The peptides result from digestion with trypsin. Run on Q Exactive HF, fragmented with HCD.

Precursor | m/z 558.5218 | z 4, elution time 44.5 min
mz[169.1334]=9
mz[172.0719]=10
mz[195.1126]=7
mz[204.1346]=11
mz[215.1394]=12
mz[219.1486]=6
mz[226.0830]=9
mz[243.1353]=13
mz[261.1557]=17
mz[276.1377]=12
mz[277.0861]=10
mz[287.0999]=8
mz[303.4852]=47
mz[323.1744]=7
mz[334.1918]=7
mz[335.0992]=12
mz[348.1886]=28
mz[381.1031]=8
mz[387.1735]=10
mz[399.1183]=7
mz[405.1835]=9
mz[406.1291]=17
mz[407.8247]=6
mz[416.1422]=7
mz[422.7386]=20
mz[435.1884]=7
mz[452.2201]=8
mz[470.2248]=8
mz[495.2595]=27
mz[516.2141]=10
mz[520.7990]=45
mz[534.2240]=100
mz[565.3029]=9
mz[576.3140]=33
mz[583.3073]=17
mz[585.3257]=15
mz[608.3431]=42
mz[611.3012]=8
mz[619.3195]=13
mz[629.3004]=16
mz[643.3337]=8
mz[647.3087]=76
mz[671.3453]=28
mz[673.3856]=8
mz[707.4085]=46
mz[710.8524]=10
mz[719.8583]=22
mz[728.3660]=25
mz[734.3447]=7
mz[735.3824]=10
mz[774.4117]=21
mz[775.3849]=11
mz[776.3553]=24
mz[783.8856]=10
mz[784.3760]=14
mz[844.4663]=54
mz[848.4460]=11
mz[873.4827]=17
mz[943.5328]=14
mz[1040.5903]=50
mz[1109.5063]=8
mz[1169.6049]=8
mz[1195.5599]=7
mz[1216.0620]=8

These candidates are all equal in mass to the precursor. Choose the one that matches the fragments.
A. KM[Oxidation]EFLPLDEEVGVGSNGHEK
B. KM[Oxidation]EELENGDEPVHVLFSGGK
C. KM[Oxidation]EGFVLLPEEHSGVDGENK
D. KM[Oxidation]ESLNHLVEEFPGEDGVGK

Which one? B, KM[Oxidation]EELENGDEPVHVLFSGGK.

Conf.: 0.99
Ion assignments: [(204.1346, "y2"), (261.1557, "y3"), (348.1886, "y4"), (495.2595, "y5"), (608.3431, "y6"), (707.4085, "y7"), (844.4663, "y8"), (422.7386, "y8++"), (943.5328, "y9"), (1040.5903, "y10"), (520.7990, "y10++"), (585.3257, "y11++"), (671.3453, "y13++"), (728.3660, "y14++"), (276.1377, "b2"), (405.1835, "b3"), (534.2240, "b4"), (647.3087, "b5"), (776.3553, "b6"), (576.3140, "y11-H2O++"), (719.8583, "y14-NH3++"), (783.8856, "y15-H2O++"), (784.3760, "y15-NH3++"), (387.1735, "b3-H2O"), (470.2248, "b4-CH4SO"), (516.2141, "b4-H2O"), (583.3073, "b5-CH4SO"), (629.3004, "b5-H2O"), (172.0719, "internal-NG"), (215.1394, "internal-EL-CO"), (243.1353, "internal-EL"), (277.0861, "internal-M[Oxidation]E"), (287.0999, "internal-NGD"), (406.1291, "internal-M[Oxidation]EE"), (416.1422, "internal-ENGD")]